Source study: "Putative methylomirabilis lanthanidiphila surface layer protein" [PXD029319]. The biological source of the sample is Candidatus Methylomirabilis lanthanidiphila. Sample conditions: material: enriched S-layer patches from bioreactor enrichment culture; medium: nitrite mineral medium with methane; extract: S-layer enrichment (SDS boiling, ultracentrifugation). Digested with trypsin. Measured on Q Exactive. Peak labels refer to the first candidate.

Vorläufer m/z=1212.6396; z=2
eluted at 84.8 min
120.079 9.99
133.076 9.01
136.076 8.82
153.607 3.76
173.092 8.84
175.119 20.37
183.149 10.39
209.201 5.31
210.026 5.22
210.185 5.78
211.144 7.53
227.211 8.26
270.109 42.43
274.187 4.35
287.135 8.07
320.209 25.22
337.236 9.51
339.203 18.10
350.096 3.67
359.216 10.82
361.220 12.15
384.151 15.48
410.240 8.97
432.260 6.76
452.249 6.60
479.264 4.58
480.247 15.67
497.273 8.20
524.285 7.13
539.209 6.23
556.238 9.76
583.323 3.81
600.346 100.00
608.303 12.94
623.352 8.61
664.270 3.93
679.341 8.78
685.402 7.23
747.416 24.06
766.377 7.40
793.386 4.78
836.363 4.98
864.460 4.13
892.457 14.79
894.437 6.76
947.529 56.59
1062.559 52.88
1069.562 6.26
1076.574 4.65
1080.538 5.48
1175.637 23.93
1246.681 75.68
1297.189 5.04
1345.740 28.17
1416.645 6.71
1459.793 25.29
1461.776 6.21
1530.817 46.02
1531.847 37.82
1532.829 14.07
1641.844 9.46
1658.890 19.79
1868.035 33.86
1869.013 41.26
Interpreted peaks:
175.119 y1
274.187 y2
361.220 y3
432.260 y4
600.346 y6
747.416 y7
947.529 y9
1062.559 y10
1175.637 y11
1246.681 y12
1345.740 y13
1459.793 y14
1530.817 y15
1658.890 y16
1869.013 y18
1069.562 y21^2
173.092 b2
287.135 b3
556.238 b6
766.377 b8
894.437 b9
583.323 y6-NH3
1641.844 y16-NH3
270.109 b3-NH3
539.209 b6-NH3
183.149 int PL-CO
211.144 int PL
339.203 int PLQ
384.151 int NPGD
410.240 int PLQA
480.247 int PGDPL
524.285 int PLQAN
608.303 int PGDPLQ
623.352 int PLQANV
120.079 Imm-F
Assignment: TANPGDPLQANVAIDSLFPAASVR
Reliability: very strong
Explained intensity: 73%
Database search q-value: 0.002
Protein: IPTL-CTERM protein sorting domain-containing protein (MELA_00855, A0A564ZIL9)
Organism: Candidatus Methylomirabilis
Precursor neutral mass: 2423.265 Da
Termini: one end was not made by the enzyme
Order not shown by the fragments: T1-A2, P4-D6, P7-L8, S16-L17, P19-A20